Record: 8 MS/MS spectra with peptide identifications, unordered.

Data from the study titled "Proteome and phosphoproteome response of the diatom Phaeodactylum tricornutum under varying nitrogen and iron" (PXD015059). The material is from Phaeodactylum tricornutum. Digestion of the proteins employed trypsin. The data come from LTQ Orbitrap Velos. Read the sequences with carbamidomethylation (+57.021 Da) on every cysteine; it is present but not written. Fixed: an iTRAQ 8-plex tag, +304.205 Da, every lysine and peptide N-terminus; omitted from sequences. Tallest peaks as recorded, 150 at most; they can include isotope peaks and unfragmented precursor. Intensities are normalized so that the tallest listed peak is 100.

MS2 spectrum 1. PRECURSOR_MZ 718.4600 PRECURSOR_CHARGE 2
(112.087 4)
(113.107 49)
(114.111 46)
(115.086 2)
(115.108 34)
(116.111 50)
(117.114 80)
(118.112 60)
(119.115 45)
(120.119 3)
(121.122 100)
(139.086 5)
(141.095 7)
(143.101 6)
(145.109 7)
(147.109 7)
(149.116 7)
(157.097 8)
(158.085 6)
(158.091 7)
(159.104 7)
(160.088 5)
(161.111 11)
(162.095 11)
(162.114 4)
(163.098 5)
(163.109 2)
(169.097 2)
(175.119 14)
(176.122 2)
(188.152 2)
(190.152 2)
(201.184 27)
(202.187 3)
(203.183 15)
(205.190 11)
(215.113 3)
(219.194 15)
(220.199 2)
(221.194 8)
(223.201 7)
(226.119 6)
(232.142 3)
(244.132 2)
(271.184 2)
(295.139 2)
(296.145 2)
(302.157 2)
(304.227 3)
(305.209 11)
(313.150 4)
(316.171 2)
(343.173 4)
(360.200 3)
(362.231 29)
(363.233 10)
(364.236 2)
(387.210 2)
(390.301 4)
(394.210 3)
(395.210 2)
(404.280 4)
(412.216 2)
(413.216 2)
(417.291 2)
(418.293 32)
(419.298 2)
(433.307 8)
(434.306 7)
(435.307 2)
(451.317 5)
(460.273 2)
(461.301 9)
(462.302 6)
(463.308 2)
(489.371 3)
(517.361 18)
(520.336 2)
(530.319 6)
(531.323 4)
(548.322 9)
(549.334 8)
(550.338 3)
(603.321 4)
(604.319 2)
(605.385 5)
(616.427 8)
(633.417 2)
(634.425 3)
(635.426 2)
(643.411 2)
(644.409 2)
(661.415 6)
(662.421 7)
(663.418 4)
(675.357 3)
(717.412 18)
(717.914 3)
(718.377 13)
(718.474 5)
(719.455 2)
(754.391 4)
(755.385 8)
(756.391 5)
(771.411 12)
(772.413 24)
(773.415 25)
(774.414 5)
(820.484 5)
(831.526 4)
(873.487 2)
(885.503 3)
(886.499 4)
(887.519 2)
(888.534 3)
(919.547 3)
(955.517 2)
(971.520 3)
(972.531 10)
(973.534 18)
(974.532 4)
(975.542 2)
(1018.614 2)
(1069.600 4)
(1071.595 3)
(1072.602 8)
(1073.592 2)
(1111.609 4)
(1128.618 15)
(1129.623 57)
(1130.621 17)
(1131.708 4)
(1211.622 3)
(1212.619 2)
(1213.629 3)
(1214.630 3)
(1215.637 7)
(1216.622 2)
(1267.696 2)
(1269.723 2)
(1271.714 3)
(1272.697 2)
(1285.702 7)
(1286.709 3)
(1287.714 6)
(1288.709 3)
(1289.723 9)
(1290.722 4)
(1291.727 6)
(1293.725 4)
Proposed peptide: LVVTNGPK (high)
Monoisotopic mass: 1434.9020 Da
Matched intensity: 43%
Backbone bonds with an ion: 6 of 7
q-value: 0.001
Organism: Phaeodactylum tricornutum
Precursor neutral mass: 1434.905 Da
Ions assigned:
reporter ion: 113.107
reporter ion: 114.111
reporter ion: 115.108
reporter ion: 116.111
reporter ion: 117.114
reporter ion: 118.112
reporter ion: 119.115
reporter ion: 120.119
reporter ion: 121.122
tag ion: 305.209
a1: 390.301
b1: 418.293
b1 13C: 419.298
y1-H2O: 433.307
y1: 451.317
y6++: 460.273
a2: 489.371
b2: 517.361
y3: 605.385
b3: 616.427
y5: 820.484
b5: 831.526
b6: 888.534
y6: 919.547
y7: 1018.614

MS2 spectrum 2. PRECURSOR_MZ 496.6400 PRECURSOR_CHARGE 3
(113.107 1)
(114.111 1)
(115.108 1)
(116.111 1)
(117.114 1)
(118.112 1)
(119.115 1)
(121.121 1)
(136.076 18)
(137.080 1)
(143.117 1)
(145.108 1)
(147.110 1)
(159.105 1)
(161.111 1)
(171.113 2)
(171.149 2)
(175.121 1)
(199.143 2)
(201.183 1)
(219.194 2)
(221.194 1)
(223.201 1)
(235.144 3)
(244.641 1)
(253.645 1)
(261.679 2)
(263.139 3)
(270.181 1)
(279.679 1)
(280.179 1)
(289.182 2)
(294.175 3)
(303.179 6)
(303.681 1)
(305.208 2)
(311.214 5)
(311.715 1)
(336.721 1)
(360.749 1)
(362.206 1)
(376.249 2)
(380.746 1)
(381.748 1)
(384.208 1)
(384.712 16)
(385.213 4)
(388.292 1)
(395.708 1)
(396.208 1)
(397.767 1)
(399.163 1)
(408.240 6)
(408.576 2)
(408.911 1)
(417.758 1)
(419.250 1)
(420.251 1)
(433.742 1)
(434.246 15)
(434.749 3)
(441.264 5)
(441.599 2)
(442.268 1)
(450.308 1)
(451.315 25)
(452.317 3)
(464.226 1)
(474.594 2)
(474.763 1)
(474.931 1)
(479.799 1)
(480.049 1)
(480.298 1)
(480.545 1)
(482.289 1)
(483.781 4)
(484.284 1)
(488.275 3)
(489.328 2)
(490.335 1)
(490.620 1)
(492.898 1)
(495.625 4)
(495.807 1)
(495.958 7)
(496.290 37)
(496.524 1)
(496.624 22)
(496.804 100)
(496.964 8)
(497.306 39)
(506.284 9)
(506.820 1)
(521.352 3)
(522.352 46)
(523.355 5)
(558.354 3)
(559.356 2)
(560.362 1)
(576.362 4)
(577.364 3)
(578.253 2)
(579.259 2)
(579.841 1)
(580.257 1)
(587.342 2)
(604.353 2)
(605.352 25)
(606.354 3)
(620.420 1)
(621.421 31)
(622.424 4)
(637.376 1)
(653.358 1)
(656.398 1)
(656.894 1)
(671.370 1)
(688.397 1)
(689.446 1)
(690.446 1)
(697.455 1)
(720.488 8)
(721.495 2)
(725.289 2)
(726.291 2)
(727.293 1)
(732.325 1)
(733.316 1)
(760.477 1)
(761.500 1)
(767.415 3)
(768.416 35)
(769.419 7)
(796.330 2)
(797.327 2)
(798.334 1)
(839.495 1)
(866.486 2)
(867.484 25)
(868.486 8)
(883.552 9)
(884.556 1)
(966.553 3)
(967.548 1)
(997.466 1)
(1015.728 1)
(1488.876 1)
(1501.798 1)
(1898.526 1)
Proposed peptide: NSVYVVAK (very high)
Monoisotopic mass: 1486.8969 Da
Matched intensity: 44%
Backbone bonds with an ion: 7 of 7
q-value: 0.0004
Organism: Phaeodactylum tricornutum
Precursor neutral mass: 1486.898 Da
Ions assigned:
reporter ion: 113.107
reporter ion: 114.111
reporter ion: 115.108
reporter ion: 116.111
reporter ion: 117.114
reporter ion: 118.112
reporter ion: 119.115
reporter ion: 121.121
Y immonium: 136.076
Y immonium 13C: 137.080
VA-CO internal: 143.117
VA internal: 171.113
VV-CO internal: 171.149
VV internal: 199.143
VY-CO internal: 235.144
y2++: 261.679
VY internal: 263.139
VVA internal: 270.181
y3++: 311.214
y3++ 13C: 311.715
y4++: 360.749
VYV internal: 362.206
b1: 419.250
b1 13C: 420.251
y1: 451.315
y1 13C: 452.317
b2-H2O: 488.275
b2: 506.284
y2: 522.352
y2 13C: 523.355
b3-H2O: 587.342
b3: 605.352
b3 13C: 606.354
y3: 621.421
y3 13C: 622.424
y4: 720.488
y4 13C: 721.495
b4: 768.416
b4 13C: 769.419
b5: 867.484
b5 13C: 868.486
y5: 883.552
y5 13C: 884.556
b6: 966.553
b6 13C: 967.548

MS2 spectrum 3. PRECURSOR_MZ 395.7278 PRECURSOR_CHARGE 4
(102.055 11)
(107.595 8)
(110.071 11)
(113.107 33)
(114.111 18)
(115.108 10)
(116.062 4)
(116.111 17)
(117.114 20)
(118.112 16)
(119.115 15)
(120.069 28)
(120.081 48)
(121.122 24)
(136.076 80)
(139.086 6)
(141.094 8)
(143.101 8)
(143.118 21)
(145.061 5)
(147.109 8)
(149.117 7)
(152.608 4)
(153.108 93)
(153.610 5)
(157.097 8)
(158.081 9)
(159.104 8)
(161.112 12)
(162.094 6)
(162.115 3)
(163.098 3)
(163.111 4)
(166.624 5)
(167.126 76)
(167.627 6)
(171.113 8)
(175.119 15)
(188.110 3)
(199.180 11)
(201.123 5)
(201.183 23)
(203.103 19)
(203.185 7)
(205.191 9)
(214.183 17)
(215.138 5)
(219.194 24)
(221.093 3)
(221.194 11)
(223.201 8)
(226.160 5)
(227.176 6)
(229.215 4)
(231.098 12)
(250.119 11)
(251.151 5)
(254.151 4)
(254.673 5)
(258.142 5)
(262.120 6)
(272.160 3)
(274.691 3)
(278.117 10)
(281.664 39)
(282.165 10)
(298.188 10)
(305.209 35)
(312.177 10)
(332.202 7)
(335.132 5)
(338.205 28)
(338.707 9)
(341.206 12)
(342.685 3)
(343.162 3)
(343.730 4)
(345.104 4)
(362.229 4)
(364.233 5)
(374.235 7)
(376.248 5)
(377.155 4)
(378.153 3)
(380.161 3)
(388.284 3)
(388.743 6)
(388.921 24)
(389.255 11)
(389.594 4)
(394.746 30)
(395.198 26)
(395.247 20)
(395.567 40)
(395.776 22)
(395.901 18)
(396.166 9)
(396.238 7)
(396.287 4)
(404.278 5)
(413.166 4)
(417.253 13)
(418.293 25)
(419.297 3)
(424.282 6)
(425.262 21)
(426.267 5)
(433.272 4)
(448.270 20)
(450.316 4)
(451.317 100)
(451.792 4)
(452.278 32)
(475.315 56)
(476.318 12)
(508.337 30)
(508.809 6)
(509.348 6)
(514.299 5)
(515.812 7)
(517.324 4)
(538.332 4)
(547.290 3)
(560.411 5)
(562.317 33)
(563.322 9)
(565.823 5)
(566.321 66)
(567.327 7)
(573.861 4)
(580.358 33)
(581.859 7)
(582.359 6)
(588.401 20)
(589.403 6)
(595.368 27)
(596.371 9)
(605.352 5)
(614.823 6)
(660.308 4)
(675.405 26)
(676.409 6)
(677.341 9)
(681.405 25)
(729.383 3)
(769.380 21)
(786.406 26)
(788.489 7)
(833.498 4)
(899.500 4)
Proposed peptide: FNYGLTEK (very high)
Monoisotopic mass: 1578.8867 Da
Matched intensity: 31%
Backbone bonds with an ion: 7 of 7
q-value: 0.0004
Organism: Phaeodactylum tricornutum
Precursor neutral mass: 1578.882 Da
Ions assigned:
E immonium: 102.055
reporter ion: 113.107
reporter ion: 114.111
reporter ion: 115.108
reporter ion: 116.111
reporter ion: 117.114
reporter ion: 118.112
reporter ion: 119.115
reporter ion: 121.122
Y immonium: 136.076
y1++: 226.160
GLT-H2O internal: 254.151
GLT internal: 272.160
tag ion: 305.209
y3-H2O++: 332.202
NYG internal: 335.132
y3++: 341.206
y4-H2O++: 388.743
y5-H2O++: 417.253
a1: 424.282
y1: 451.317
b1: 452.278
a2: 538.332
b2: 566.321
b2 13C: 567.327
y2: 580.358
y3: 681.405
b3: 729.383
b4-NH3: 769.380
b4: 786.406
y5-H2O: 833.498

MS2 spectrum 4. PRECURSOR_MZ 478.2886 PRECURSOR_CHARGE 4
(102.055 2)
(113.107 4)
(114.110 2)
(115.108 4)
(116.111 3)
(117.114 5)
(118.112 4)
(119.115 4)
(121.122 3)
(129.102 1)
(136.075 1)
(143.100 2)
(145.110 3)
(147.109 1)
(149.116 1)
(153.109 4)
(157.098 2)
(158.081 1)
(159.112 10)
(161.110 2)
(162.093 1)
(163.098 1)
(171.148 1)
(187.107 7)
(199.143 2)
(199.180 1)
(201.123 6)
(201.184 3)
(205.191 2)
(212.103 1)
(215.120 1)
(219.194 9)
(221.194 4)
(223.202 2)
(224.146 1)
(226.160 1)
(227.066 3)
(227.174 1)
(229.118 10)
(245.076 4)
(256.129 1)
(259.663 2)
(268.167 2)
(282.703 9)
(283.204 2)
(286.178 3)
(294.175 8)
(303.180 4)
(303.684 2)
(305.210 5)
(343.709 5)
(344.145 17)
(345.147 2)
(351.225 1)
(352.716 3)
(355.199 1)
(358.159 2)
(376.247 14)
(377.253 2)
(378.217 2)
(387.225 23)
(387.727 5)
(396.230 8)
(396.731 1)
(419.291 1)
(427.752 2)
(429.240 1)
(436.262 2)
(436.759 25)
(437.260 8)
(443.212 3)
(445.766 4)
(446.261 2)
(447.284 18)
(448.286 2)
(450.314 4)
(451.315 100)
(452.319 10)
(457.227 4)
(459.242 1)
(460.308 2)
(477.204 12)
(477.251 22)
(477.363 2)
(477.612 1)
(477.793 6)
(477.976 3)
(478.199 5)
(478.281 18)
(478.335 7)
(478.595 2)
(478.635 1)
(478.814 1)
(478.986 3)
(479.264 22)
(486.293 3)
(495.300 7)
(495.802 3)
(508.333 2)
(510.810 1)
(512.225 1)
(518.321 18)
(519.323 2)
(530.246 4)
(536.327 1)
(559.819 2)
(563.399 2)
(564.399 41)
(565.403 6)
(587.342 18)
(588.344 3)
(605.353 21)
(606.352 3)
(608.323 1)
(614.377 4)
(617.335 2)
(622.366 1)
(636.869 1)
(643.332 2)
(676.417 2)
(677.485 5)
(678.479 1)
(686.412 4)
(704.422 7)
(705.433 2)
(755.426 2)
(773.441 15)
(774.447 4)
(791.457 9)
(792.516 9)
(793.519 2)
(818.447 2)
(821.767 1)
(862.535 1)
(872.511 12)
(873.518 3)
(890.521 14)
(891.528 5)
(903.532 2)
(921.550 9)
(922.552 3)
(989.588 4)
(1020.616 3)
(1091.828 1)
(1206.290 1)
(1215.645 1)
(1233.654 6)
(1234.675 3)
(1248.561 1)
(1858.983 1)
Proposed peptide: AAASVSVVEDLLK (very high)
Monoisotopic mass: 1909.1346 Da
Matched intensity: 60%
Backbone bonds with an ion: 12 of 12
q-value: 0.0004
Organism: Phaeodactylum tricornutum
Precursor neutral mass: 1909.125 Da
Ions assigned:
E immonium: 102.055
reporter ion: 113.107
reporter ion: 114.110
reporter ion: 115.108
reporter ion: 116.111
reporter ion: 117.114
reporter ion: 118.112
reporter ion: 119.115
reporter ion: 121.122
SV-CO internal: 159.112
VV-CO internal: 171.148
SV internal: 187.107
VV internal: 199.143
LL-CO internal: 199.180
VE-CO internal: 201.123
y1++: 226.160
ED-H2O internal: 227.066
LL internal: 227.174
VE internal: 229.118
ED internal: 245.076
y2++: 282.703
y2++ 13C: 283.204
tag ion: 305.210
VED internal: 344.145
VED internal 13C: 345.147
EDL internal: 358.159
b1: 376.247
b1 13C: 377.253
a2: 419.291
VVED internal: 443.212
b2: 447.284
b2 13C: 448.286
y1: 451.315
y1 13C: 452.319
VEDL internal: 457.227
y6++: 510.810
b3: 518.321
b3 13C: 519.323
y2: 564.399
y2 13C: 565.403
b4-H2O: 587.342
b4-H2O 13C: 588.344
b4: 605.353
b4 13C: 606.352
y3: 677.485
b5-H2O: 686.412
b5: 704.422
b6-H2O: 773.441
b6-H2O 13C: 774.447
b6: 791.457
y4: 792.516
y4 13C: 793.519
b7-H2O: 872.511
b7-H2O 13C: 873.518
b7: 890.521
b7 13C: 891.528
y5-H2O: 903.532
y5: 921.550
y5 13C: 922.552
b8: 989.588
y6: 1020.616
b10-H2O: 1215.645
b10: 1233.654

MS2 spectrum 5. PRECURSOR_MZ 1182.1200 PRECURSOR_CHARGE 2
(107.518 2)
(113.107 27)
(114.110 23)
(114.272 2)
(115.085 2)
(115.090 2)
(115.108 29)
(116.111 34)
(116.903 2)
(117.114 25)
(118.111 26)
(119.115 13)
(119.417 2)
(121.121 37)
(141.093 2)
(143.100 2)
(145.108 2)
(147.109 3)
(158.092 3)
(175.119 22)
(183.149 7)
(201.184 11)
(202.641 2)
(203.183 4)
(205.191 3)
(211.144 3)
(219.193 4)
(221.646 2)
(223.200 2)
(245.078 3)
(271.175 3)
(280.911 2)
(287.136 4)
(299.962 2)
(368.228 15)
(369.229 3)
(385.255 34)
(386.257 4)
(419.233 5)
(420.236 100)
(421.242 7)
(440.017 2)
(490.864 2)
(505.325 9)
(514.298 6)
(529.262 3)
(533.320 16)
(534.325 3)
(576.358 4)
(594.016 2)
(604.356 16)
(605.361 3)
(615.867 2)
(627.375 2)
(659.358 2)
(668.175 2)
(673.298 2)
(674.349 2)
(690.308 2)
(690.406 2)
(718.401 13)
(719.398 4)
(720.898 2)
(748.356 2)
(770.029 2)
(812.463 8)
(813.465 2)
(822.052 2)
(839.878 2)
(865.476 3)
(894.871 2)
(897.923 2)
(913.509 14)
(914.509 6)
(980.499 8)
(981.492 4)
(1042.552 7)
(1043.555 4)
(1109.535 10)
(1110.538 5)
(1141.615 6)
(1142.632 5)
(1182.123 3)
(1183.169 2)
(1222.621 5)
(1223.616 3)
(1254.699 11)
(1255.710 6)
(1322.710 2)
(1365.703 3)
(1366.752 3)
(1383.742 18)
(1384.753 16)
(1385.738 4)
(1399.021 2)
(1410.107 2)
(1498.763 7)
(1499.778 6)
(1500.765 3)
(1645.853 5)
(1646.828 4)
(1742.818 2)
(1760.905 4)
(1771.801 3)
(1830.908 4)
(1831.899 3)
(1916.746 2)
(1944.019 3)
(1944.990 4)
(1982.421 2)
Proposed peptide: DLANFDELVETGQLEPIR (very high)
Monoisotopic mass: 2362.2323 Da
Matched intensity: 83%
Backbone bonds with an ion: 15 of 17
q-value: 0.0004
Organism: Phaeodactylum tricornutum
Precursor neutral mass: 2362.225 Da
Ions assigned:
reporter ion: 113.107
reporter ion: 114.110
reporter ion: 115.108
reporter ion: 116.111
reporter ion: 117.114
reporter ion: 118.111
reporter ion: 119.115
reporter ion: 121.121
y1-NH3: 158.092
y1: 175.119
PI-CO internal: 183.149
PI internal: 211.144
DE internal: 245.078
y2-NH3: 271.175
TGQ internal: 287.136
y3-NH3: 368.228
y3-NH3 13C: 369.229
y3: 385.255
y3 13C: 386.257
b1: 420.236
b1 13C: 421.242
a2: 505.325
y4: 514.298
b2: 533.320
b2 13C: 534.325
a3: 576.358
b3: 604.356
b3 13C: 605.361
y5: 627.375
a4: 690.406
b4: 718.401
b4 13C: 719.398
y7: 812.463
y7 13C: 813.465
b5: 865.476
y8: 913.509
y8 13C: 914.509
b6: 980.499
y9: 1042.552
y9 13C: 1043.555
b7: 1109.535
b7 13C: 1110.538
y10: 1141.615
precursor++: 1182.123
b8: 1222.621
b8 13C: 1223.616
y11: 1254.699
y11 13C: 1255.710
y12: 1383.742
y12 13C: 1384.753
y13: 1498.763
y13 13C: 1499.778
y14: 1645.853
y16: 1830.908
y16 13C: 1831.899
y17: 1944.019

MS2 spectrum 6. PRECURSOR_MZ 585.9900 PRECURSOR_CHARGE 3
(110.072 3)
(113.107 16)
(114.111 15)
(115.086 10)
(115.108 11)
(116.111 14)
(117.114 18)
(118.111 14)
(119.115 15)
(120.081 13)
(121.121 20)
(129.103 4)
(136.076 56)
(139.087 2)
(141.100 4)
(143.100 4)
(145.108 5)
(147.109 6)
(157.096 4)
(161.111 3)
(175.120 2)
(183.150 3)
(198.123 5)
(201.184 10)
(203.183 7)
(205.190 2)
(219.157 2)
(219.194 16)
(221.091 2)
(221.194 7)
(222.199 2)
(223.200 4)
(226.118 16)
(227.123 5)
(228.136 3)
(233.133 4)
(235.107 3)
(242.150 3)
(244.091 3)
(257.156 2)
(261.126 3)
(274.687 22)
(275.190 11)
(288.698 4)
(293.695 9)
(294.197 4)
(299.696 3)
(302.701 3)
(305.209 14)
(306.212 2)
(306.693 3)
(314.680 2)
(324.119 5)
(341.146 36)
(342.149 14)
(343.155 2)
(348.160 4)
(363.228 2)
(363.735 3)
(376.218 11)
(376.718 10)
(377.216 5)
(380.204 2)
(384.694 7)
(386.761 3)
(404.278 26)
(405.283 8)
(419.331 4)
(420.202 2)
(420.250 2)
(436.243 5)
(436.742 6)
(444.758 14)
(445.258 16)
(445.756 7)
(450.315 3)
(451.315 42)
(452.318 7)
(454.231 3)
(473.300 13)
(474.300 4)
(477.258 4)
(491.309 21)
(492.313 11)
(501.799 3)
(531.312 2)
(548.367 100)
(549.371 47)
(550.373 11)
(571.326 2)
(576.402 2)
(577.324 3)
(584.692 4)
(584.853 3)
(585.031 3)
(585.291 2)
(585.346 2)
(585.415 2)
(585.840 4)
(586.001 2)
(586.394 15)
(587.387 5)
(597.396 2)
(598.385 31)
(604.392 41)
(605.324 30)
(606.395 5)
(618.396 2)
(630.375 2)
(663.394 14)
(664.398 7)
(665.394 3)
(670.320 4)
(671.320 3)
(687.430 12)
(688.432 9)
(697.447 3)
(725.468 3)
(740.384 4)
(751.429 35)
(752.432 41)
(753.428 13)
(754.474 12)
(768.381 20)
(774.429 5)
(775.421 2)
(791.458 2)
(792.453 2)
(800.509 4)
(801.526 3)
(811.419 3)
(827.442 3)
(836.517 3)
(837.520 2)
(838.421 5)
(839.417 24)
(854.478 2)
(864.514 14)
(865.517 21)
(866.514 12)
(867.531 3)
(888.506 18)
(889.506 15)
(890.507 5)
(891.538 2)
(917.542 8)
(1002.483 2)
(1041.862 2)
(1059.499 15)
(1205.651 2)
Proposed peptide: DGQYAYGVFK (very high)
Monoisotopic mass: 1754.9453 Da
Matched intensity: 29%
Backbone bonds with an ion: 8 of 9
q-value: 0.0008
Organism: Phaeodactylum tricornutum
Precursor neutral mass: 1754.948 Da
Ions assigned:
reporter ion: 113.107
reporter ion: 114.111
reporter ion: 115.108
reporter ion: 116.111
reporter ion: 117.114
reporter ion: 118.111
reporter ion: 119.115
reporter ion: 121.121
Y immonium: 136.076
y2++: 299.696
tag ion: 305.209
tag ion 13C: 306.212
y1: 451.315
y1 13C: 452.318
b2: 477.258
a3: 577.324
y2: 598.385
b3: 605.324
y3: 697.447
a4: 740.384
y4: 754.474
b4: 768.381
a5: 811.419
b5: 839.417
y5: 917.542
b6: 1002.483
b7: 1059.499

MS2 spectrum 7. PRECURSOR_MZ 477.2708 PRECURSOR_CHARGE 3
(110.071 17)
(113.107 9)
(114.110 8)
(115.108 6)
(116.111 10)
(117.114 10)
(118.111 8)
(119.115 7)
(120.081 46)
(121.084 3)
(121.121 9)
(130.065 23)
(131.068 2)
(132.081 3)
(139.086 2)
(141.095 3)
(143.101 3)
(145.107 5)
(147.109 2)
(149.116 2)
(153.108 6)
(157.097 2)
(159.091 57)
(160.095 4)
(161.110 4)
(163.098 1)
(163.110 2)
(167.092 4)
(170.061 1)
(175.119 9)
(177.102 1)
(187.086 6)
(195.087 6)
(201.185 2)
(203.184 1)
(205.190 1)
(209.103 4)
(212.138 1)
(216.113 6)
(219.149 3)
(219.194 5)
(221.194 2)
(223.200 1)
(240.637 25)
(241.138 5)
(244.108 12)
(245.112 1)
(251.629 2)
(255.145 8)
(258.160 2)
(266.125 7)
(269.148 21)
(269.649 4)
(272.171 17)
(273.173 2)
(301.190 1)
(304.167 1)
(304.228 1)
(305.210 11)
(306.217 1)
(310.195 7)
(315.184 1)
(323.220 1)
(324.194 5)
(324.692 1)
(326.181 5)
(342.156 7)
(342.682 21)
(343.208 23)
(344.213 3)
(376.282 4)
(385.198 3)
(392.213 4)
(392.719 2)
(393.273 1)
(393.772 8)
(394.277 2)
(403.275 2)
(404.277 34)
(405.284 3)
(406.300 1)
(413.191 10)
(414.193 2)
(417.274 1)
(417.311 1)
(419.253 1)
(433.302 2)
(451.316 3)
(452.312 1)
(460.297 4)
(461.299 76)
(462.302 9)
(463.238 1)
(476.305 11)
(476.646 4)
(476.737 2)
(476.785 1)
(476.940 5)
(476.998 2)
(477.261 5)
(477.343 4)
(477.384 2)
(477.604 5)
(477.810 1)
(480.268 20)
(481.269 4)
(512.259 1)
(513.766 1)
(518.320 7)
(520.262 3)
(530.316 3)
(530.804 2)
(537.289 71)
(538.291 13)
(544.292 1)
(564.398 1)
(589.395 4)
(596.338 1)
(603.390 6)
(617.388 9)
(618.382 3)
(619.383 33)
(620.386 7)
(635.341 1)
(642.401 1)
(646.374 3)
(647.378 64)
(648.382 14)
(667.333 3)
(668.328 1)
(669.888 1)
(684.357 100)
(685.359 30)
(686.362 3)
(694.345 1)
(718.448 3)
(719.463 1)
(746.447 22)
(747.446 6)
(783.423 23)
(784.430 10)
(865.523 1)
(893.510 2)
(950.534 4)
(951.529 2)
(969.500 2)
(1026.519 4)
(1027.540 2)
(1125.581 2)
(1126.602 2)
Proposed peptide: VGWVFGHAPR (very high)
Monoisotopic mass: 1428.7933 Da
Matched intensity: 77%
Backbone bonds with an ion: 9 of 9
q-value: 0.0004
Organism: Phaeodactylum tricornutum
Precursor neutral mass: 1428.791 Da
Ions assigned:
H immonium: 110.071
reporter ion: 113.107
reporter ion: 114.110
reporter ion: 115.108
reporter ion: 116.111
reporter ion: 117.114
reporter ion: 118.111
reporter ion: 119.115
reporter ion: 121.121
W immonium: 159.091
W immonium 13C: 160.095
GH-CO internal: 167.092
y1: 175.119
GH internal: 195.087
HA internal: 209.103
GW-CO internal: 216.113
y4++: 240.637
y4++ 13C: 241.138
GW internal: 244.108
GW internal 13C: 245.112
y2-NH3: 255.145
GHA internal: 266.125
y5++: 269.148
y5++ 13C: 269.649
y2: 272.171
y2 13C: 273.173
VFG internal: 304.167
tag ion: 305.210
y3-NH3: 326.181
FGH internal: 342.156
y6++: 342.682
y3: 343.208
y3 13C: 344.213
a1: 376.282
y7++: 392.213
b1: 404.277
b1 13C: 405.284
FGHA internal: 413.191
FGHA internal 13C: 414.193
a2: 433.302
b2: 461.299
b2 13C: 462.302
y4-NH3: 463.238
y4: 480.268
y4 13C: 481.269
y9++: 513.766
y5-NH3: 520.262
y5: 537.289
y5 13C: 538.291
b7++: 544.292
a3: 619.383
a3 13C: 620.386
b3: 647.378
b3 13C: 648.382
y6-NH3: 667.333
y6: 684.357
y6 13C: 685.359
y6 13C2: 686.362
a4: 718.448
b4: 746.447
b4 13C: 747.446
y7: 783.423
y7 13C: 784.430
a5: 865.523
b5: 893.510
b6: 950.534
b6 13C: 951.529
y8: 969.500
y9: 1026.519

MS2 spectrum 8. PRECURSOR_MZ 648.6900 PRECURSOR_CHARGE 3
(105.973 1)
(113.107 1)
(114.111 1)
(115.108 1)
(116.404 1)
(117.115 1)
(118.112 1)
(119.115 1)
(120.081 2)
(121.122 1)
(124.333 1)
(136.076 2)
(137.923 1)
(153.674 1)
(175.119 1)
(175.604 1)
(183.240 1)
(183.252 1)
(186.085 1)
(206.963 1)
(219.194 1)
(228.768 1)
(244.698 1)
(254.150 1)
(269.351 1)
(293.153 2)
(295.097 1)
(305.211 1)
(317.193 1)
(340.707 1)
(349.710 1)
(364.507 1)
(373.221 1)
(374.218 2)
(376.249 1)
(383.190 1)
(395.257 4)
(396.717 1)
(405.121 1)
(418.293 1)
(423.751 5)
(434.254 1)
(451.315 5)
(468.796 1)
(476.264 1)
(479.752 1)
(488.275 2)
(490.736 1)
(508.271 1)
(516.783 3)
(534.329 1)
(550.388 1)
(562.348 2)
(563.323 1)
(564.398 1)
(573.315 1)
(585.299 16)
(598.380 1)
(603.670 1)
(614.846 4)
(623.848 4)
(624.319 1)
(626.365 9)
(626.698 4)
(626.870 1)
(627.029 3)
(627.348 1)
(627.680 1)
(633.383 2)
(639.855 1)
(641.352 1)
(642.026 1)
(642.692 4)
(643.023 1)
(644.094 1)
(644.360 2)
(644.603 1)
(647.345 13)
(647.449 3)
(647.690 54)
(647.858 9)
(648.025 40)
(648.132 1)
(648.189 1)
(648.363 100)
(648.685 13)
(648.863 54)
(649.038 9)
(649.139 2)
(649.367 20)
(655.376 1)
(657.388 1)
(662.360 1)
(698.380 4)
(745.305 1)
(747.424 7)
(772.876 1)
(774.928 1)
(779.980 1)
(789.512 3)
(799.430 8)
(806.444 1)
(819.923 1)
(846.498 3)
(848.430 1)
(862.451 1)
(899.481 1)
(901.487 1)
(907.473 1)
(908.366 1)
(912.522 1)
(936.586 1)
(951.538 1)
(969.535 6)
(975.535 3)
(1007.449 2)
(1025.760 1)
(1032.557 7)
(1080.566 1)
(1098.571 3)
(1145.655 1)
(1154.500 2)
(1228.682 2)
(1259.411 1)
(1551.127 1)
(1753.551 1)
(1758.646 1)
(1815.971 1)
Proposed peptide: ASVANVEGLTLPDTPR (very high)
Monoisotopic mass: 1943.0631 Da
Matched intensity: 17%
Backbone bonds with an ion: 12 of 15
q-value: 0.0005
Organism: Phaeodactylum tricornutum
Precursor neutral mass: 1943.048 Da
Ions assigned:
reporter ion: 113.107
reporter ion: 114.111
reporter ion: 115.108
reporter ion: 117.115
reporter ion: 118.112
reporter ion: 119.115
reporter ion: 121.122
y1: 175.119
AN internal: 186.085
y5++: 293.153
tag ion: 305.211
y3: 373.221
b1: 376.249
y9-H2O++: 476.264
b3: 562.348
y5: 585.299
b4: 633.383
precursor-H2O+++: 642.692
precursor-H2O+++ 13C: 643.023
y6: 698.380
b5: 747.424
y7: 799.430
b6: 846.498
y8: 912.522
y9-H2O: 951.538
y9: 969.535
b7: 975.535
b8: 1032.557
y10-H2O: 1080.566
y10: 1098.571
b9: 1145.655
b10-H2O: 1228.682